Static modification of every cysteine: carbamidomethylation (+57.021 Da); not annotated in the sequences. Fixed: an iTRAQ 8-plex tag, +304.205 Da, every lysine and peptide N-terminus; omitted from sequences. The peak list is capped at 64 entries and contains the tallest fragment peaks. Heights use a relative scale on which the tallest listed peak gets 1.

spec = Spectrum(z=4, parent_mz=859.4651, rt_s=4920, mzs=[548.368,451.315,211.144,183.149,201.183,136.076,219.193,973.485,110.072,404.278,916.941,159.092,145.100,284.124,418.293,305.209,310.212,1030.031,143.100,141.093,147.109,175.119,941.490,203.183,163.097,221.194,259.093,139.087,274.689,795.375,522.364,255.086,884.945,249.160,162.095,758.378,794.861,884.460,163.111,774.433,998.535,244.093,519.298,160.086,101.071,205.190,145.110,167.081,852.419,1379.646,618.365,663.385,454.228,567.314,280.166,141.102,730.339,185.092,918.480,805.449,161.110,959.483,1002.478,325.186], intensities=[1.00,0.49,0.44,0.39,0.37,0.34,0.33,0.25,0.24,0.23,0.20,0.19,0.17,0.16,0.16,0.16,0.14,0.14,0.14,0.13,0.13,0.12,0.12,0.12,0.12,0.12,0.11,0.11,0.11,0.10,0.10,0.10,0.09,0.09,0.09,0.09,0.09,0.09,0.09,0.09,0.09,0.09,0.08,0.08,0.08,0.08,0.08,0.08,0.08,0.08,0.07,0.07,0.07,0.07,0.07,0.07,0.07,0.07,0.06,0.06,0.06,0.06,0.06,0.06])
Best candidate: VVSM[+15.9949]DENFHPLNELIPLVYIQDPK
Conf.: highly likely, 90%
Mods: oxidation on M4
Molecular formula: C143[13C]14H248N36[15N]2O45S
Theoretical neutral mass: 3433.8417 Da
Bond coverage: 9 of 23
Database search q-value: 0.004
Source protein: Alpha-2-macroglobulin (A2M, P01023)
Order not shown by the fragments: V2-H9, P10-N12, P16-Q21
Peak labels: y2 548.368; y1 451.315; imm Y 136.076; b14++ 973.485; imm H 110.072; b1 404.278; b13++ 916.941; whole tag 305.209; int PLV 310.212; b15++ 1030.031; y2++ 274.689; y4-NH3 774.433; imm Q 101.071; b12++ 852.419; b9 1379.646; y3 663.385; int PLNE 454.228; int PLNEL 567.314; b10-NH3++ 730.339; int PLN 325.186

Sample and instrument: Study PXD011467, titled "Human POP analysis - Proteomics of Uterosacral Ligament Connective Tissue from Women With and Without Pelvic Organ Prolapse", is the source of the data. Source organism: Homo sapiens. Experimental condition: material: uterosacral ligament connective tissue. Proteins were cut into peptides with trypsin. Spectra from Q Exactive.